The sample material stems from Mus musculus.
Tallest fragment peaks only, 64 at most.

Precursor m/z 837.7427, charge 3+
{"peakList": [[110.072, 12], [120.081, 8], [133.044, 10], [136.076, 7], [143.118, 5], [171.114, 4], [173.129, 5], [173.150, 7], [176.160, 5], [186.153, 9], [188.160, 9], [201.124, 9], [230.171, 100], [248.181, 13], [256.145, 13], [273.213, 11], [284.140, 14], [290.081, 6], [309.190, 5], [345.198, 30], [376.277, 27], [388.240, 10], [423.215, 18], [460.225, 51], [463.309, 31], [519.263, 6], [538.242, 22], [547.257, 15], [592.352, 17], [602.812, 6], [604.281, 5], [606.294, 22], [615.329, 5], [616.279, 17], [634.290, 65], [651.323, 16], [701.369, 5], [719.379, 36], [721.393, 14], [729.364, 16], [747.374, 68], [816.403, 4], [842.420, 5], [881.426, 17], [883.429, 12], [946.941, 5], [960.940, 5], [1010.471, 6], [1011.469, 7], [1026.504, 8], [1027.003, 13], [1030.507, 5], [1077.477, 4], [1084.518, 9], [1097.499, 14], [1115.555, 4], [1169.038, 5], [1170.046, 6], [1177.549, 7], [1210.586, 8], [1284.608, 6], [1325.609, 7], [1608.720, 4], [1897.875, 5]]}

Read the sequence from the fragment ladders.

Precursor neutral mass is 2510.206 Da (m/z 837.7427, charge state 3+).

y series, read from the C-terminus, starting from water plus a proton (19.018):
y1 376.277: +357.259 = K(+229.16)
y2 463.309: +87.032 = S
y3 592.352: +129.043 = E
y4 721.393: +129.041 = E
y5 881.426: +160.033 = C(+57.02)
y6 1010.471: +129.045 = E
y7 1097.499: +87.028 = S
y8 1210.586: +113.087 = L/I
y9 1325.609: +115.023 = D
Between the last y ion and the whole peptide (MH+): 1185.60 = a stretch that the mass alone does not identify

b ladder (N-terminus first), start = proton (1.007):
b1 345.198: +344.191 = D with the terminal +229.16
b2 460.225: +115.027 = tentatively D
b3 547.257: +87.032 = S
b4 634.290: +87.033 = S
b5 747.374: +113.084 = L/I
b7 1030.507: +283.133 = a gap, perhaps P + W

Between the cleavages of b 1030.507 and y 1325.609, by the precursor mass: 156.10 = R

These singly charged ions give only part of the sequence: [TMT6plex]-D[gap 115.027]SSL[gap 283.133]RDLSEC[Carbamidomethyl]EESK[TMT6plex]. L is written for L/I.

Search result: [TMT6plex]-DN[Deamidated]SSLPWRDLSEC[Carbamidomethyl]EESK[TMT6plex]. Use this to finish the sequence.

Gap 115.027 -> N[Deamidated] (115.027)
Gap 283.133 -> PW (283.132)
The peptide's calculated mass is 2510.200 Da.

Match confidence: 99%
Marked peaks:
| m/z | ion |
|---|---|
| 376.28 | y1 |
| 463.31 | y2 |
| 592.35 | y3 |
| 721.39 | y4 |
| 881.43 | y5 |
| 1010.47 | y6 |
| 1097.50 | y7 |
| 1210.59 | y8 |
| 1325.61 | y9 |
| 1026.50 | y15^2 |
| 345.20 | b1 |
| 460.23 | b2 |
| 547.26 | b3 |
| 634.29 | b4 |
| 747.37 | b5 |
| 1030.51 | b7 |
| 651.32 | b9^2 |
| 616.28 | b4-H2O |
| 729.36 | b5-H2O |
| 1284.61 | b9-NH3 |
| 519.26 | a3 |
| 606.29 | a4 |
| 719.38 | a5 |
| 173.13 | int SL-CO |
| 201.12 | int SL |
| 256.15 | int PW-CO |
| 284.14 | int PW |
| 290.08 | int EC[Carbamidomethyl] |
| 133.04 | Imm-C(cam) |
| 230.17 | tag ion |
| 1011.47 | y6 isotope |
| 1027.00 | y15^2 isotope |